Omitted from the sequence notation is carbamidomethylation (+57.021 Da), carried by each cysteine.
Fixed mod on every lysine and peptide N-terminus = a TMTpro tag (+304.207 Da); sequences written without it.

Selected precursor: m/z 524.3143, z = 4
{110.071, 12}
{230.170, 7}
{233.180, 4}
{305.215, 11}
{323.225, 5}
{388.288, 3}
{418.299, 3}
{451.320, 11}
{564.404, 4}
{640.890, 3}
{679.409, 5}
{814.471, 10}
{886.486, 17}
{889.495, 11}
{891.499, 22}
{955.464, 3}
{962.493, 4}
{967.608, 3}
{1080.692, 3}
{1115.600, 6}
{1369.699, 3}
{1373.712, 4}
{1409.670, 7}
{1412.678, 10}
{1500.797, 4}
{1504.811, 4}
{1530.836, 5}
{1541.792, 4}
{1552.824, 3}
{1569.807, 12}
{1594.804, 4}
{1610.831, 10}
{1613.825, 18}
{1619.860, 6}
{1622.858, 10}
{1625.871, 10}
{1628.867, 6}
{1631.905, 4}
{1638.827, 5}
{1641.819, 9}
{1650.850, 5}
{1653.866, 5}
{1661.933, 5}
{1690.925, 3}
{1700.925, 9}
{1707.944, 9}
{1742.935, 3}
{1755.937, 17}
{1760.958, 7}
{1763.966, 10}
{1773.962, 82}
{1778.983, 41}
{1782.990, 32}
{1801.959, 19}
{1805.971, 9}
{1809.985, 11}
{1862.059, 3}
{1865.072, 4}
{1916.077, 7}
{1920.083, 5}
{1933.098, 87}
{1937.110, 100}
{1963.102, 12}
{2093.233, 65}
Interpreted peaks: nothing assigned
Best hit: not identified
Measured neutral mass: 2093.228 Da

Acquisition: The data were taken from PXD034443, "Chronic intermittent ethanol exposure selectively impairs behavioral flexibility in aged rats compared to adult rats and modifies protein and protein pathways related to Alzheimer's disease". Sample species: Rattus norvegicus. Sample details: material: hippocampus; time: aged (70 weeks old at start); tmt mix: ethanol gavage and water gavage rats; fraction: 9. Protein digestion was performed with trypsin. Which instrument? Q Exactive HF.